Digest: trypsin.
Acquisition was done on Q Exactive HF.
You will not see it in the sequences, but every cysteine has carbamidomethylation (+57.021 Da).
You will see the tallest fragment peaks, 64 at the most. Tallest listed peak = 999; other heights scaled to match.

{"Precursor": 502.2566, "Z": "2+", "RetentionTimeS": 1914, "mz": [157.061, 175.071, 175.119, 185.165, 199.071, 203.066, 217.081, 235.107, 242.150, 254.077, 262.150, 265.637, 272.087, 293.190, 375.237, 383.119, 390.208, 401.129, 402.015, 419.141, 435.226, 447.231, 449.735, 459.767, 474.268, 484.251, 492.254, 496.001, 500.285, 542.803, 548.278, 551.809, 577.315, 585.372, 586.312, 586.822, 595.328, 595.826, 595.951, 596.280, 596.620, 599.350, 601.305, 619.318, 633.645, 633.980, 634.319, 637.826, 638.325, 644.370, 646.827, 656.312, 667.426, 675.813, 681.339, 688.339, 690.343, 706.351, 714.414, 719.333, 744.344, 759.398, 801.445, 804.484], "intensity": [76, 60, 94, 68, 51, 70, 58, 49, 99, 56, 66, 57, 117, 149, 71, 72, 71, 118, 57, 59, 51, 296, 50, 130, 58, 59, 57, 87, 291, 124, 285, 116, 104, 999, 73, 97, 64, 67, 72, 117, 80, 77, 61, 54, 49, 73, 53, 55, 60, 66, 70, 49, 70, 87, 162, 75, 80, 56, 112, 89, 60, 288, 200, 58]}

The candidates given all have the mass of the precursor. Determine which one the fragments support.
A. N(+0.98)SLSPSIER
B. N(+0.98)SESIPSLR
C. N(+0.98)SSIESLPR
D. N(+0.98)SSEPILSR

Option D, N(+0.98)SSEPILSR.

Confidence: 0.98
Fragment ions:
a2: 175.071
y1: 175.119
b2: 203.066
y2: 262.150
b3-18: 272.087
y5^2+: 293.190
y3: 375.237
b4-18: 401.129
b4: 419.141
y5: 585.372
y6: 714.414
y7: 801.445